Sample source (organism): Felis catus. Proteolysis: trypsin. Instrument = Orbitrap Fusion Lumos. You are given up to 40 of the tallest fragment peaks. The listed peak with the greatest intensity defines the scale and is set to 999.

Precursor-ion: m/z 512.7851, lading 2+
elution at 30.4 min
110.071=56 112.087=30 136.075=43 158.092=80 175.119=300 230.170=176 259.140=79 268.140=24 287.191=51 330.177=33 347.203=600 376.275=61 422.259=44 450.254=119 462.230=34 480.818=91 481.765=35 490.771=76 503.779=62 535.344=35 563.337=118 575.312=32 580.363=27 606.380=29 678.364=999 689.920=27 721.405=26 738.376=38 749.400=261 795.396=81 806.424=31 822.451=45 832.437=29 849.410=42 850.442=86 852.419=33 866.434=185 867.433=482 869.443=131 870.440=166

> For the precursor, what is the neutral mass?
It comes to 1023.556 Da, via (m/z − 1.00728) × 2.

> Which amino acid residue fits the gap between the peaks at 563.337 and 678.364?
The peaks are 115.027 apart, matching aspartate (D) with residue mass 115.027.

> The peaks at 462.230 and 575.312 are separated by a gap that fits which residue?
Here the gap is 113.082, a match for leucine or isoleucine (L/I) with its residue mass of 113.084.

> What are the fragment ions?
112.087 imm. R-NH3 | 136.075 imm. Y | 158.092 y_1-NH3 | 175.119 y_1 | 230.170 cleaved tag | 259.140 y_2-NH3 | 287.191 b_1 | 330.177 y_3-NH3 | 347.203 y_3 | 422.259 a_2 | 450.254 b_2 | 462.230 y_4 | 503.779 precursor-H2O^2+ | 535.344 a_3 | 563.337 b_3 | 575.312 y_5 | 678.364 b_4 | 721.405 a_5 | 738.376 y_6 | 749.400 b_5 | 822.451 a_6 | 832.437 b_6-H2O | 850.442 b_6

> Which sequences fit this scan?
(tmt)-GYLDATR
Match confidence: very high

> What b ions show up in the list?
b1, b2, b3, b4, b5 and b6.

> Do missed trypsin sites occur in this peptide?
The peptide contains none.

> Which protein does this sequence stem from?
PNPLA domain-containing protein (MMP23B, A0ABI7YDC0), residues 381 to 387.